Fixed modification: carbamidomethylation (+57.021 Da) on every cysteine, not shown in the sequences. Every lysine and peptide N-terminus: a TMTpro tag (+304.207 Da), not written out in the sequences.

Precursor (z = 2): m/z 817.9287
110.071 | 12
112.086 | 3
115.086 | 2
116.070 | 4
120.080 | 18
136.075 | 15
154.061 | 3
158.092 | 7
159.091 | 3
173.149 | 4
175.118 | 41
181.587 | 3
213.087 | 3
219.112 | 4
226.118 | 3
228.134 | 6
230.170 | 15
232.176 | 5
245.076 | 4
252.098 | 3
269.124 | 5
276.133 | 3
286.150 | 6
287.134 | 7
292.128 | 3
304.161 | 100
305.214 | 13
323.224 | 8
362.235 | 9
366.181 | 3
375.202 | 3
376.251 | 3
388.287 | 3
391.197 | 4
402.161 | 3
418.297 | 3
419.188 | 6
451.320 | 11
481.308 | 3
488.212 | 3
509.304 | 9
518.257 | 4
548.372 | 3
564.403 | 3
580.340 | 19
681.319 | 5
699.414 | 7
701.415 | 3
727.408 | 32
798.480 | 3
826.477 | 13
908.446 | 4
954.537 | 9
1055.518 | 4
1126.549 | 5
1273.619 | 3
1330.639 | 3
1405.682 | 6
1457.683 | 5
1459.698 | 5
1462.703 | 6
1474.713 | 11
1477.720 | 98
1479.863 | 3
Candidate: GFAFVQYVN[Deamidated]ER [confident]
Monoisotopic mass: 1633.8425 Da
Precursor error: +0.2 ppm
Explained intensity: 60%
Backbone bonds with an ion: 10 of 10
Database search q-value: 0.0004
Organism: Mus musculus
Measured neutral mass: 1633.843 Da
Order not fixed by the main ion series: none
Annotated peaks:
| m/z | ion |
|---|---|
| 112.09 | immonium R-NH3 |
| 120.08 | immonium F |
| 136.08 | immonium Y |
| 158.09 | y1-NH3 |
| 175.12 | y1 |
| 219.11 | int FA |
| 228.13 | int VQ |
| 245.08 | int N[Deamidated]E |
| 286.15 | y2-H2O |
| 287.13 | y2-NH3 |
| 292.13 | int QY |
| 304.16 | y2 |
| 305.21 | cleaved tag |
| 362.24 | b1 |
| 366.18 | int FAF |
| 375.20 | int FVQ |
| 391.20 | int VQY |
| 402.16 | y3-NH3 |
| 419.19 | y3 |
| 481.31 | a2 |
| 509.30 | b2 |
| 518.26 | y4 |
| 580.34 | b3 |
| 681.32 | y5 |
| 699.41 | a4 |
| 727.41 | b4 |
| 798.48 | a5 |
| 826.48 | b5 |
| 908.45 | y7 |
| 954.54 | b6 |
| 1055.52 | y8 |
| 1126.55 | y9 |
| 1273.62 | y10 |

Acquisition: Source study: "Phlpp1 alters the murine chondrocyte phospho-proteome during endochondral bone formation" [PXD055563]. The origin of the sample is Mus musculus. Sample conditions: material: chondrocytes; extract: total protein (unenriched); fraction: 09. The proteins underwent trypsin digestion. Instrument for these spectra: Orbitrap Fusion Lumos.